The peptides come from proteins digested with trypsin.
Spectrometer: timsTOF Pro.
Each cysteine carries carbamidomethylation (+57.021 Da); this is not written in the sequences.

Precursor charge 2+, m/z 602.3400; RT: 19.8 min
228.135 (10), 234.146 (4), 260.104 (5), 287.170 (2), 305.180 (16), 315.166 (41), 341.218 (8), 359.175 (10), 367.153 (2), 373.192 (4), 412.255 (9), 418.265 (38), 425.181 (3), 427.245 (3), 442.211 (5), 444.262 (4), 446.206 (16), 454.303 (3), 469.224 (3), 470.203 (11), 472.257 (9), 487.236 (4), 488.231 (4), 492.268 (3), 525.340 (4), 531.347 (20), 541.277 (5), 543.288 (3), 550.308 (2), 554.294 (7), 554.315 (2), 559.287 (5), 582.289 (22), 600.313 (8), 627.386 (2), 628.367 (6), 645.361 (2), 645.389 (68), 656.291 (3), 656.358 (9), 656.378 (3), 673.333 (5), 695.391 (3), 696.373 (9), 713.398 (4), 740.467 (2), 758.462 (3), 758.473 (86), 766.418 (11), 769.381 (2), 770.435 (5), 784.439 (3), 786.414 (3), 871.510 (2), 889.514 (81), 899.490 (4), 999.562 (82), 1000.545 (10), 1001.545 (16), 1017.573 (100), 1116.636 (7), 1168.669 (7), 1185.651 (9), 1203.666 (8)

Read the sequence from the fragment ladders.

The precursor at m/z 602.3400, charge 2+, has a neutral mass of 1202.665 Da.

y series, C-terminal residue first, counted from water plus a proton (19.018):
y2 234.146: +215.128 = maybe K + S; order not shown
y3 305.180: +71.034 = A
y4 418.265: +113.085 = L/I
y5 531.347: +113.082 = L/I
y6 645.389: +114.042 = N
y7 758.473: +113.084 = L/I
y8 889.514: +131.041 = M
y9 1017.573: +128.059 = Q
y10 1116.636: +99.063 = V
Subtract the last y ion from the whole peptide (MH+): 87.04 = S

b ions: N-terminus first, starting mass one proton (1.007):
b 315.166: +314.159 = maybe K + W; order not shown
b 446.206: +131.040 = M
b 559.287: +113.081 = L/I
b 673.333: +114.046 = N
b 786.414: +113.081 = L/I
b 899.490: +113.076 = L/I
What is left from the last b ion to MH+ less water: 286.17 = unidentified residues

Partial sequence: SVQMLNLLA[215.128]. L = Leu or Ile.

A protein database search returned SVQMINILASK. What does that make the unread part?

- SK: calculated 215.127, observed 215.128
The whole peptide comes to 1202.669 Da, against 1202.665 measured.

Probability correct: 99%
Peak assignments: 228.135 int. VQ; 234.146 y2; 260.104 int. QM; 287.170 a3; 305.180 y3; 315.166 b3; 341.218 int. INI; 359.175 int. VQM; 412.255 int. NILA; 418.265 y4; 446.206 b4; 454.303 int. INIL; 472.257 int. VQMI; 531.347 y5; 541.277 b5-H2O; 550.308 y10-NH3^2+; 559.287 b5; 627.386 y6-H2O; 628.367 y6-NH3; 645.389 y6; 673.333 b6; 740.467 y7-H2O; 758.473 y7; 769.381 b7-NH3; 786.414 b7; 871.510 y8-H2O; 889.514 y8; 899.490 b8; 999.562 y9-H2O; 1000.545 y9-NH3; 1017.573 y9; 1116.636 y10; 1203.666 precursor